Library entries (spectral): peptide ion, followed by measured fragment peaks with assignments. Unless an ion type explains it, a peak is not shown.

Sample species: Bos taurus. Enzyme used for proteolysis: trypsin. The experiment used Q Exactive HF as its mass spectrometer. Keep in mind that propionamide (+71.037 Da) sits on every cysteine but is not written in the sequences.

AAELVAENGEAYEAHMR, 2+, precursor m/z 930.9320
<peaks>
143.082:42 "b2"
272.124:100 "b3"
306.160:31 "y2"
385.209:74 "b4"
877.397:39 "y7"
1177.497:42 "y10"
1377.576:92 "y12"
</peaks>
Probability: 99%